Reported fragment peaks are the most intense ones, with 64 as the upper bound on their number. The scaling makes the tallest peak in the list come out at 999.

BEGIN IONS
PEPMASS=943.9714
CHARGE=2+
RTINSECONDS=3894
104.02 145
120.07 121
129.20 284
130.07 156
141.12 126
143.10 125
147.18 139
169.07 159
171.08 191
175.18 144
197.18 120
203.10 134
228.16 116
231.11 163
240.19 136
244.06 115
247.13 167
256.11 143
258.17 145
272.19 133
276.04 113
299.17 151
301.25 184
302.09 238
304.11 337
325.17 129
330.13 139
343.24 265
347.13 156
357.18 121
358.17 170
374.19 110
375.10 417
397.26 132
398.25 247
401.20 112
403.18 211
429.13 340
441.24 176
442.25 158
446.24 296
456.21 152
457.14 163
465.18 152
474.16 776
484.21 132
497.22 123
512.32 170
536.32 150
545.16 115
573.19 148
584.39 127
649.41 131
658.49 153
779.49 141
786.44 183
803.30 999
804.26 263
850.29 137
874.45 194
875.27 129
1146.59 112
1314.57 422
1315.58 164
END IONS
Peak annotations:
104.02,imm M
120.07,imm F
147.18,y1+
276.04,a3+
304.11,b3+
375.10,a4+
403.18,b4+
446.24,a5+
456.21,b5-H2O+
465.18,y4+
474.16,b5+
536.32,y5+
545.16,a6+
573.19,b6+
649.41,y6+
803.30,y8+
804.26,y8+ 13C
874.45,y9+
875.27,y9+ 13C
1146.59,y12+
1314.57,y14+
1315.58,y14+ 13C
Proposed sequence: GDMVAVPASGQAPGLANGFK (very high, 99%)
Molecular formula: C82H131N23O26S | Calculated mass: 1885.9356 Da

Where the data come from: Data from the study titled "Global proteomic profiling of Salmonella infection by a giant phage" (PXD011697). Source organism: Salmonella phage SPN3US. Proteins were cut into peptides with trypsin. Spectra from Orbitrap Fusion Lumos. Expect fragment mass errors of up to 0.5 m/z.